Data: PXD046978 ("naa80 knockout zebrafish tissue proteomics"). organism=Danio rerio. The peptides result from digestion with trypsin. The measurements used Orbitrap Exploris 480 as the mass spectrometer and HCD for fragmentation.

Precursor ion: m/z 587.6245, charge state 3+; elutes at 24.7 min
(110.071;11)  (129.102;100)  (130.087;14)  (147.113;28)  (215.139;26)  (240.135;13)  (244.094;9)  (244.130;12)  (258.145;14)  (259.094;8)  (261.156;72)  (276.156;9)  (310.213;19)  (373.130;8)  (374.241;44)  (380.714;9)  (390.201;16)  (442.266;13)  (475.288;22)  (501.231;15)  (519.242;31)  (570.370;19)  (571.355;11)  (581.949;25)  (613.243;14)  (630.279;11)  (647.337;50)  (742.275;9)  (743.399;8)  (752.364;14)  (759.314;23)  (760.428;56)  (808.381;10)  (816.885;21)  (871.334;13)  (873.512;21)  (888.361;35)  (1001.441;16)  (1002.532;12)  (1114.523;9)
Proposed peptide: KEEENEEILKENEK
ID confidence: confident
Mass error: +2.3 ppm
Explained intensity: 69%
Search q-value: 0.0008
From protein: Uncharacterized protein si:ch211-14a17.10 isoform X1 (si:ch211-14a17.10, A0AC58HQF3)
Protein positions: 670-683
Fragment ions: 147.113 -> y1, 276.156 -> y2, 390.201 -> y3, 519.242 -> y4, 647.337 -> y5, 760.428 -> y6, 380.714 -> y6++, 873.512 -> y7, 1002.532 -> y8, 752.364 -> y12++, 816.885 -> y13++, 258.145 -> b2, 630.279 -> b5, 759.314 -> b6, 888.361 -> b7, 1001.441 -> b8, 501.231 -> b8++, 1114.523 -> b9, 129.102 -> y1-H2O, 130.087 -> y1-NH3, 743.399 -> y6-NH3, 808.381 -> y13-NH3++, 240.135 -> b2-H2O, 613.243 -> b5-NH3, 871.334 -> b7-NH3, 581.949 -> precursor-NH3+++, 244.094 -> EN internal, 259.094 -> EE internal